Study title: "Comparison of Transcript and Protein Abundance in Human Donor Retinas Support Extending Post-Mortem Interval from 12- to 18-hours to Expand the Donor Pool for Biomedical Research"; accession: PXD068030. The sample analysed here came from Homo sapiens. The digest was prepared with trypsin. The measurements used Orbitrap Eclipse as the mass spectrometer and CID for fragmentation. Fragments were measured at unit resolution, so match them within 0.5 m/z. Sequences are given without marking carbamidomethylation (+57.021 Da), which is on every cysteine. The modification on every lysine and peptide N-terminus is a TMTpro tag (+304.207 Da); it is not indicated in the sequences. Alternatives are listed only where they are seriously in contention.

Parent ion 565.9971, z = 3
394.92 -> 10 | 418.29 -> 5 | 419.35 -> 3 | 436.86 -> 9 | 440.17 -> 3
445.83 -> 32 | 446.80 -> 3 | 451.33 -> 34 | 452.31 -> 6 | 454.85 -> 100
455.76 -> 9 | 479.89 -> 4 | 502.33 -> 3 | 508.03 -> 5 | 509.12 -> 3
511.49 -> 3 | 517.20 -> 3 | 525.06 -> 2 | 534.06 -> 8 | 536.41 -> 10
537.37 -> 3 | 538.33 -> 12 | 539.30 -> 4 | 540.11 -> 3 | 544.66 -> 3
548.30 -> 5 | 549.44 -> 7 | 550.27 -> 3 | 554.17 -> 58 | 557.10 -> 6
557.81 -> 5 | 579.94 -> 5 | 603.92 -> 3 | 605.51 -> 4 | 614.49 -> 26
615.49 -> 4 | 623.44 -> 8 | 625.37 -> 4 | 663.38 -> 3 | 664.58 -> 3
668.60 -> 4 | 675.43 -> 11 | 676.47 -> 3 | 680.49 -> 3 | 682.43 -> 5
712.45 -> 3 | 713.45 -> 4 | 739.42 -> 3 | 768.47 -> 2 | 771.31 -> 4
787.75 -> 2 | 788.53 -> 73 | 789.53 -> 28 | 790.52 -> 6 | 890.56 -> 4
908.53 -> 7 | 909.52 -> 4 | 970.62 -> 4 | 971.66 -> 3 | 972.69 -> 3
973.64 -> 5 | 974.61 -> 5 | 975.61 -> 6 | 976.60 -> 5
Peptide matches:
  LEQIPEGSSK: high, 99%
Modified residues: only the fixed ones | Formula: C62[13C]14H128N14[15N]4O24 | Error: -0.3 ppm | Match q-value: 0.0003 | Protein: Isoform 3 of Microtubule-associated protein 4 (MAP4, P27816-3) | Position in protein: 424-433 | Order not shown by the fragments: E2-Q3, P5-E6
Peaks accounted for: y1+ at 451.33; y2+ at 538.33; y3+ at 625.37; y4+ at 682.43; y6+ at 908.53; y6++ at 454.85; b1+ at 418.29; b3+ at 675.43; b4+ at 788.53; b4++ at 394.92; b7++ at 536.41; b9++ at 623.44; y6-H2O++ at 445.83; b9-H2O++ at 614.49; y1+ 13C at 452.31; y2+ 13C at 539.30; b3+ 13C at 676.47; b4+ 13C at 789.53; y6+ 13C at 909.52